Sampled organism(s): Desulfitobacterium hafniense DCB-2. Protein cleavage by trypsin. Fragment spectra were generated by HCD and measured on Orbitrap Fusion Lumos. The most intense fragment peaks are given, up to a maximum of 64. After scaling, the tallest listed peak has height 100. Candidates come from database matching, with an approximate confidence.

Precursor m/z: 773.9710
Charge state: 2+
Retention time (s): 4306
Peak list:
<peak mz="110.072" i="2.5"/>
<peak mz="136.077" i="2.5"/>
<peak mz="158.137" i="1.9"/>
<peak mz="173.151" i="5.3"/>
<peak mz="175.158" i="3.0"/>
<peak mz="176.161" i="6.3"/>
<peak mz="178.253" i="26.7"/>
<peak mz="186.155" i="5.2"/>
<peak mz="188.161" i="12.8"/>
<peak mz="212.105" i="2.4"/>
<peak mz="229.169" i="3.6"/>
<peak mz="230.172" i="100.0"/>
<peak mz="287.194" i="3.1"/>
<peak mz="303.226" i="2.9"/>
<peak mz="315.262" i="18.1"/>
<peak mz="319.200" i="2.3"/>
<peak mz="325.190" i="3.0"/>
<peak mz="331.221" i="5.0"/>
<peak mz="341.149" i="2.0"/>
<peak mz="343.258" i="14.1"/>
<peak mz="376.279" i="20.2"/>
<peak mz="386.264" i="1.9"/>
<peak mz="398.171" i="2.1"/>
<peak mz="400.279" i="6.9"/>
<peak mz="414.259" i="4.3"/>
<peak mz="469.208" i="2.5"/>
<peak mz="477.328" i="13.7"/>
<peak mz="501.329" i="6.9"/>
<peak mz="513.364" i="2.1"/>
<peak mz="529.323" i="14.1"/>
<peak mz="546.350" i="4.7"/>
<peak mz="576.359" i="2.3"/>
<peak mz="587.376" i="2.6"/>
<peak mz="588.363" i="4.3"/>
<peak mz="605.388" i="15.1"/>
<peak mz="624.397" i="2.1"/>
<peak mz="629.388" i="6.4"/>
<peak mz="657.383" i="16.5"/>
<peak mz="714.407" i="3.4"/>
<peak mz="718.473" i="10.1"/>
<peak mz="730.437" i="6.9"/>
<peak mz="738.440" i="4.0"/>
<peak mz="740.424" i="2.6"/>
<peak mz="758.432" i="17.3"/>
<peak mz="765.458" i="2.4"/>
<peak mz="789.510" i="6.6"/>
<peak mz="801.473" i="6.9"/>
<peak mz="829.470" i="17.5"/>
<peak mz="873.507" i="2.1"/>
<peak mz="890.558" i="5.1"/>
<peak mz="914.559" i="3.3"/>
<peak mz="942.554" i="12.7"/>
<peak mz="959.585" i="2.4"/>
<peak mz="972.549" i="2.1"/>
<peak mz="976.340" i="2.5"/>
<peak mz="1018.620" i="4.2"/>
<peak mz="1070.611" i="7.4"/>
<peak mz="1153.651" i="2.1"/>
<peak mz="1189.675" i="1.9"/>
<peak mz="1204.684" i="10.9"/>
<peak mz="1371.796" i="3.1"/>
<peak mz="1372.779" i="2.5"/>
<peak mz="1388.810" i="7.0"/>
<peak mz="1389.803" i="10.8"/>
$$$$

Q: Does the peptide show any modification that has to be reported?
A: The answer is yes: a TMT 6/10/11-plex tag on the N-terminus and a TMT 6/10/11-plex tag on K10.

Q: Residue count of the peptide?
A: A total of 10 residues.

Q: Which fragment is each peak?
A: 230.172 is intact tag, 315.262 is a1, 343.258 is b1, 376.279 is y1, 400.279 is b2, 477.328 is y2, 501.329 is a3, 529.323 is b3, 587.376 is y3-18, 588.363 is y3-17, 605.388 is y3, 629.388 is a4, 657.383 is b4, 718.473 is y4, 730.437 is a5, 740.424 is b5-18, 758.432 is b5, 765.458 is prec-17^2+, 789.510 is y5, 801.473 is a6, 829.470 is b6, 890.558 is y6, 914.559 is a7, 942.554 is b7, 1018.620 is y7, 1070.611 is b8, 1153.651 is b9-18, 1204.684 is y9

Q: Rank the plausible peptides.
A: [TMT6plex]-IGEQTALQTK[TMT6plex], almost certain, 99%

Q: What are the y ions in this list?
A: y1, y2, y3, y4, y5, y6, y7 and y9.

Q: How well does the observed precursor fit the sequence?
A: Calculation gives m/z 773.9639, hence an error of +9.2 ppm.

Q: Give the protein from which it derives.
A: Carboxyl-terminal protease (Dhaf_4427, B8FVN0), residues 252 to 261.

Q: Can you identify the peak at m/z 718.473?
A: mz=718.473; ion=y4; description=the last 4 residues (LQTK), charge 1+